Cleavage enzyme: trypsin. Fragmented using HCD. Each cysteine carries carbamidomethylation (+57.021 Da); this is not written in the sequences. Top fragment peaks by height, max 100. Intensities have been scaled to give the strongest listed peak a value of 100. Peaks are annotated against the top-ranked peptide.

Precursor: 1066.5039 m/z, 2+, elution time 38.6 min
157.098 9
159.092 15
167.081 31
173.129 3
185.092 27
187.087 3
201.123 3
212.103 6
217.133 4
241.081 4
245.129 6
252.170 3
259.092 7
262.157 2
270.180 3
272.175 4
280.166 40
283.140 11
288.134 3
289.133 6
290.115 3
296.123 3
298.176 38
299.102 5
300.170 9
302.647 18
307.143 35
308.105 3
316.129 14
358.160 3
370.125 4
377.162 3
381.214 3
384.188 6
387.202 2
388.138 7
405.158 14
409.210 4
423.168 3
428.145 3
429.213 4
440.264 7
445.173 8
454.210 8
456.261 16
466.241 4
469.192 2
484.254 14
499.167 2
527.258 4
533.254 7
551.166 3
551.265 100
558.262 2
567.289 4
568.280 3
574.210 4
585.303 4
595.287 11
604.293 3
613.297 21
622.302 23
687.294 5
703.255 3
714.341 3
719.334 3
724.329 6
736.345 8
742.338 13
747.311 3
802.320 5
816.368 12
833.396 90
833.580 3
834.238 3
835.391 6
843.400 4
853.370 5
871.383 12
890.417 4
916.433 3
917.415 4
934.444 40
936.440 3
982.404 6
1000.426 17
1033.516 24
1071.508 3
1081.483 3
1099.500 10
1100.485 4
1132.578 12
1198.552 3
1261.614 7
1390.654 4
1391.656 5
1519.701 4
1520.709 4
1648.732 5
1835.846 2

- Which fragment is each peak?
  y_2 +CK at 307.14; y_3 +F at 454.21; y_4 +P at 551.27; y_5 +A at 622.30; y_6 +N at 736.35; y_7 +P at 833.40; y_8 +T at 934.44; y_9 +V at 1033.52; y_10 +V at 1132.58; y_11 +E at 1261.61; y_12 +E at 1390.65; y_13 +E at 1519.70; b_2 +PS at 185.09; b_3 +L at 298.18; b_4 +W at 484.25; b_5 +E at 613.30; b_6 +E at 742.34; b_7 +E at 871.38; b_8 +E at 1000.43; b_9 +V at 1099.50; b_10 +V at 1198.55; y_2-H2O at 289.13; y_2-NH3 at 290.12; y_4-H2O at 533.25; y_7-NH3 at 816.37; y_8-H2O at 916.43; y_8-NH3 at 917.42; b_2-H2O at 167.08; b_3-H2O at 280.17; b_4-H2O at 466.24; b_5-H2O at 595.29; b_6-H2O at 724.33; b_7-H2O at 853.37; b_9-H2O at 1081.48; a_2 at 157.10; a_3 at 270.18; a_4 at 456.26; a_5 at 585.30; a_6 at 714.34; SL-CO internal at 173.13; SL internal at 201.12; PN internal at 212.10; PF-CO internal at 217.13; EE-H2O internal at 241.08; PF internal at 245.13; EE internal at 259.09; LW-CO internal at 272.18; PNA internal at 283.14; WE-CO internal at 288.13; LW internal at 300.17; FC internal at 308.11; WE internal at 316.13; EEV internal at 358.16; EEE-H2O internal at 370.13; TPNA internal at 384.19; SLW internal at 387.20; EEE internal at 388.14; PFC internal at 405.16; LWE internal at 429.21; WEE internal at 445.17; PNAPF internal at 527.26; WEEE internal at 574.21; PNAPFC internal at 687.29; immonium W at 159.09; y_12 M+1 at 1391.66; y_13 M+1 at 1520.71

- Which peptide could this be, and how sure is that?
  PSLWEEEEVVTPNAPFCK - 99%

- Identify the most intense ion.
  At m/z 551.265: y_4, corresponding to the last 4 residues (PFCK), charge 1+.

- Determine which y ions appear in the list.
  y2, y3, y4, y5, y6, y7, y8, y9, y10, y11, y12 and y13.